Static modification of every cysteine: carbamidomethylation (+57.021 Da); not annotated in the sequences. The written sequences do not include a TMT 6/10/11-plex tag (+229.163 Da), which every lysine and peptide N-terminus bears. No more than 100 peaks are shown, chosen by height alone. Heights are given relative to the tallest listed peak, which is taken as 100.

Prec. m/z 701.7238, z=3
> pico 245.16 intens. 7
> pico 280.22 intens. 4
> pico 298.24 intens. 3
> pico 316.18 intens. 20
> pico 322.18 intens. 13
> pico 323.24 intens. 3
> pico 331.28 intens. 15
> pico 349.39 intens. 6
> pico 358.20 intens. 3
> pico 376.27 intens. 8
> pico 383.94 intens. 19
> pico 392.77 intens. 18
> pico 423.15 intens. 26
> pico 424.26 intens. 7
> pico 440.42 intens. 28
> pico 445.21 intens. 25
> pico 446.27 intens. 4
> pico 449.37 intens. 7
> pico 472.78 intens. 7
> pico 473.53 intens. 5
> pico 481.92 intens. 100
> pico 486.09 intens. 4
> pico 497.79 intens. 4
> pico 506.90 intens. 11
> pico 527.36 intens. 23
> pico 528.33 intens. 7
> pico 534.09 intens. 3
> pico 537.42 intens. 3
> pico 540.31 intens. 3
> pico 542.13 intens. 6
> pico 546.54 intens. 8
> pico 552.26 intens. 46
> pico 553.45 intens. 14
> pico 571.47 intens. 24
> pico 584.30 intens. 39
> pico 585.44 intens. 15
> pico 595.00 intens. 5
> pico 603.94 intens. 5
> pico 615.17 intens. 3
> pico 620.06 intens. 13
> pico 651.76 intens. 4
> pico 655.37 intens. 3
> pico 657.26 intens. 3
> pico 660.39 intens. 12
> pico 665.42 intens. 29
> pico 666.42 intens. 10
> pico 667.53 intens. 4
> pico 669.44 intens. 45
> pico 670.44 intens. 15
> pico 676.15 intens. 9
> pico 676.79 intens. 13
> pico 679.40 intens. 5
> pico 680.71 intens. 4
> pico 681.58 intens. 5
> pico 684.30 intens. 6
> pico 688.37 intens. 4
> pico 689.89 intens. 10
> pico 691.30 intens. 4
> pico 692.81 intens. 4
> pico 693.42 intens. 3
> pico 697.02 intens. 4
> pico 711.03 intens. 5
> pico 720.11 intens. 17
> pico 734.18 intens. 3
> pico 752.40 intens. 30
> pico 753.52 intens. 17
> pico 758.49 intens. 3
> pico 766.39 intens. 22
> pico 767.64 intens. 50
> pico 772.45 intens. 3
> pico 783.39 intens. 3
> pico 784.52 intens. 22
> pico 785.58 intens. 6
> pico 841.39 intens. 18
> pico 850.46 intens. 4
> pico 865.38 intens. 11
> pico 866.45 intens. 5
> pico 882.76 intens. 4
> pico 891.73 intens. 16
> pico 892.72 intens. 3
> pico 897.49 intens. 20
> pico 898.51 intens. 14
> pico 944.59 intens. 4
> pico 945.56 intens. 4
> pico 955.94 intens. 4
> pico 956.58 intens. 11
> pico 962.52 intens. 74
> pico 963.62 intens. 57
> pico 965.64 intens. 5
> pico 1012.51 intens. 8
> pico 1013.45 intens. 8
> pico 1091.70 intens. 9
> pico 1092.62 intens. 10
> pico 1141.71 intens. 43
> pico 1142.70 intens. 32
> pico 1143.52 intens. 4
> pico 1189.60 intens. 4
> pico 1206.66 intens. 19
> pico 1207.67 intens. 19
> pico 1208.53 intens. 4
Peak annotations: 322.18 is y2; 423.15 is y3; 552.26 is y4; 665.42 is y5; 752.40 is y6; 865.38 is y7; 962.52 is y8; 481.92 is y8^2; 1091.70 is y9; 546.54 is y9^2; 1206.66 is y10; 603.94 is y10^2; 660.39 is y11^2; 331.28 is b1; 527.36 is b3; 584.30 is b4; 784.52 is b6; 897.49 is b7; 1012.51 is b8; 506.90 is b8^2; 1141.71 is b9; 571.47 is b9^2; 620.06 is b10^2; 676.79 is b11^2; 720.11 is b12^2; 841.39 is b14^2; 891.73 is b15^2; 679.40 is b5-18; 766.39 is b6-18; 767.64 is b13-18^2; 669.44 is a5; 424.26 is y3+i; 528.33 is b3+i; 553.45 is y4+i; 585.44 is b4+i; 666.42 is y5+i; 753.52 is y6+i; 785.58 is b6+i; 866.45 is y7+i; 898.51 is b7+i; 963.62 is y8+i; 1142.70 is b9+i
Proposed sequence: TPVGISLDEPLSLETFR
P(correct): 99%
Modifications: only the fixed ones
Precursor error: +1.6 ppm
Share of listed intensity explained: 72%
Bond coverage: 13 of 16
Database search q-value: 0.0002
Measured neutral mass: 2102.150 Da

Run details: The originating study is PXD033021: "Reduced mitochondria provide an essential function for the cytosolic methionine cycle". Sample source (organism): Paratrimastix pyriformis. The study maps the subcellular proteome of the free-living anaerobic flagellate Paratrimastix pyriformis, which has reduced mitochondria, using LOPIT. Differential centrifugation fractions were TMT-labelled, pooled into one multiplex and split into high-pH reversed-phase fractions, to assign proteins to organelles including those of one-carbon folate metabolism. The sample: material: cells; tmt channels: differential centrifugation subcellular fractions (LOPIT). Proteolytic enzyme: trypsin. Run on Orbitrap Fusion, fragmented with CID. Fragment masses are of low resolution, good to about 0.5 m/z.